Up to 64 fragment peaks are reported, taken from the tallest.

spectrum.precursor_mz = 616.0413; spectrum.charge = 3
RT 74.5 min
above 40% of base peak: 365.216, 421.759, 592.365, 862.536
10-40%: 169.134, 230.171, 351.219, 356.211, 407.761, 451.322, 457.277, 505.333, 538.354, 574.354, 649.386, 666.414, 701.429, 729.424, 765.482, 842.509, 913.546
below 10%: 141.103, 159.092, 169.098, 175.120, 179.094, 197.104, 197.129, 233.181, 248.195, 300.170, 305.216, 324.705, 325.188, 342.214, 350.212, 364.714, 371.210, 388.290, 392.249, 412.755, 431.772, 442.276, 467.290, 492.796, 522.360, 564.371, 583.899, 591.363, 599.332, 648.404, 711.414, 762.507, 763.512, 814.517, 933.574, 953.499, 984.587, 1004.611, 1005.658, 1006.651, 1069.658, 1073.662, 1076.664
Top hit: [+304.2071]-SLSHLAAPVQSK[+304.2071]
Assignment confidence: confident, 99%
Modified residues: a TMTpro tag on the N-terminus and a TMTpro tag on K12; Precursor neutral mass: 1845.102 Da; Order taken from the database: none
Peaks accounted for:
  141.103 int(AP-CO)
  169.098 int(AP)
  169.134 int(PV-CO)
  197.129 int(PV)
  305.216 tag ion
  324.705 y3-H2O^2
  325.188 int(PVQ)
  356.211 b4-H2O^2
  365.216 b4^2
  392.249 b1
  412.755 b5-H2O^2
  421.759 b5^2
  431.772 y5^2
  451.322 y1
  457.277 b6^2
  467.290 y6^2
  492.796 b7^2
  505.333 b2
  538.354 y2
  564.371 a3
  574.354 b3-H2O
  592.365 b3
  648.404 y3-H2O
  649.386 y3-NH3
  666.414 y3
  701.429 a4
  711.414 b4-H2O
  729.424 b4
  765.482 y4
  814.517 a5
  842.509 b5
  862.536 y5
  913.546 b6
  933.574 y6
  984.587 b7
  1004.611 y7

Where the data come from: Species: Mus musculus. Proteins were cut into peptides with trypsin. Peptides were fragmented with HCD and the spectra were recorded on Orbitrap Exploris 480.